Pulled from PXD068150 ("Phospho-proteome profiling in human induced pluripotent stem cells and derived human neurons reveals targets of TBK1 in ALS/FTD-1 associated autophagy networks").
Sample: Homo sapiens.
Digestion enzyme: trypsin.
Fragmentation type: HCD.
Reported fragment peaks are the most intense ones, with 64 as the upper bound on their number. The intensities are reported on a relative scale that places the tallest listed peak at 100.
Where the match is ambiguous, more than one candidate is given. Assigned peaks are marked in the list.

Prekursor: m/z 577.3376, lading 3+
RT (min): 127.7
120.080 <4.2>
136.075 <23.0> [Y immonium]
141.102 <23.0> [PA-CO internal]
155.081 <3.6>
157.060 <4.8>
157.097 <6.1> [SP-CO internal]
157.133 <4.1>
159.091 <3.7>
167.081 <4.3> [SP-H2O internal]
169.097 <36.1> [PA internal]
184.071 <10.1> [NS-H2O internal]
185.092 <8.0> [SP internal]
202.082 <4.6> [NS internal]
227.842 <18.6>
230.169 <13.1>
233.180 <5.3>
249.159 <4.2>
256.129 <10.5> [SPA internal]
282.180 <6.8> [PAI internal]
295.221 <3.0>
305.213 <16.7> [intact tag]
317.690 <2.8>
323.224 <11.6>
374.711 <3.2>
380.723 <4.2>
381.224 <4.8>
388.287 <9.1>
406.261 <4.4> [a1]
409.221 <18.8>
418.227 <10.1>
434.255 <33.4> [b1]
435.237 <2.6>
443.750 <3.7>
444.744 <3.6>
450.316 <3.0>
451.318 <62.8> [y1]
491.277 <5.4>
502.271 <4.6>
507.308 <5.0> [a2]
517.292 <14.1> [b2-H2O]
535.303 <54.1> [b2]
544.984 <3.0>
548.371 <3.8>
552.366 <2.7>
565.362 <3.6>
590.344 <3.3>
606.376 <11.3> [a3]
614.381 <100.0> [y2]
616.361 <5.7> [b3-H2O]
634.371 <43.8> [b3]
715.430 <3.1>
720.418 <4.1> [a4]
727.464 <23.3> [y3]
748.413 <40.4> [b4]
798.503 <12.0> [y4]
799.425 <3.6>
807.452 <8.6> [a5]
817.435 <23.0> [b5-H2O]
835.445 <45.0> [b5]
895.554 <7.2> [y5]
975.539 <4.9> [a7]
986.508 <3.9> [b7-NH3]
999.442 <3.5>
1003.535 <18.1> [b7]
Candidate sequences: {"[TMTpro]-ETVNSPAIYK[TMTpro]": 0.99}
Modifications: a TMTpro tag on the N-terminus and a TMTpro tag on K10; Chemical formula: C66[13C]14H130N14[15N]4O23; Matched intensity: 79%; Bonds covered: 9 of 9; From protein: Probable U3 small nucleolar RNA-associated protein 11 (UTP11, Q9Y3A2); Position in protein: 237-246; Precursor neutral mass: 1728.991 Da; Order taken from the database: none